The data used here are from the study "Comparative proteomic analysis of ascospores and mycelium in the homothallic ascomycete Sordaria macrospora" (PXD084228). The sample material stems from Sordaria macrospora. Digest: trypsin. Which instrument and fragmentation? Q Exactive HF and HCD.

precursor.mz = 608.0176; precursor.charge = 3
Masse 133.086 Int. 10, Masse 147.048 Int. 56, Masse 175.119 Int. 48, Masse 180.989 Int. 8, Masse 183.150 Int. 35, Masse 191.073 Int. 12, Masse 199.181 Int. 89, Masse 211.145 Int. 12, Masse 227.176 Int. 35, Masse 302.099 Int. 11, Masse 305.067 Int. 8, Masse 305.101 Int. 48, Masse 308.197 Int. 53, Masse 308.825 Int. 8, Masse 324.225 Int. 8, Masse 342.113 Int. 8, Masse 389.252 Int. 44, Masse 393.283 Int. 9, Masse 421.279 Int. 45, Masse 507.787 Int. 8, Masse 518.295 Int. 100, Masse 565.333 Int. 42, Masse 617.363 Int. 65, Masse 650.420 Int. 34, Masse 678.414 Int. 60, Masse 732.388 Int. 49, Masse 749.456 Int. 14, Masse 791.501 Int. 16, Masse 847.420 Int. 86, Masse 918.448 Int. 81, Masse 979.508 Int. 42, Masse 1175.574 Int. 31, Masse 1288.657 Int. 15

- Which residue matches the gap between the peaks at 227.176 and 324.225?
  A gap of 97.049 fits proline (P), residue mass 97.053.

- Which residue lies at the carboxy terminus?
  Arginine [R].

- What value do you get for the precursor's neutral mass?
  The expression (m/z − 1.00728) × 3 evaluates to 1821.031 Da.

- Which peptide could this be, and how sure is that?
  IIPPILSGLADDVETIR (confidence 0.99)

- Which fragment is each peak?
  175.119 → y1
389.252 → y3
518.295 → y4
617.363 → y5
732.388 → y6
847.420 → y7
918.448 → y8
1175.574 → y11
1288.657 → y12
227.176 → b2
324.225 → b3
421.279 → b4
791.501 → b8
199.181 → a2
393.283 → a4
183.150 → IP-CO internal
211.145 → IP internal
302.099 → ADD internal
308.197 → IPP internal
565.333 → PPILSG internal

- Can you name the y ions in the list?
  y1, y3, y4, y5, y6, y7, y8, y11 and y12.

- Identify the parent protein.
  eIF-2-alpha kinase activator GCN1 (SMACR_07644, A0A8S8ZWV6), residues 1770 to 1786.

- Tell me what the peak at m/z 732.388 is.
  That peak, m/z 732.388, is y6: the last 6 residues (DVETIR), charge 1+.

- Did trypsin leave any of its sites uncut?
  Missed cleavages: none.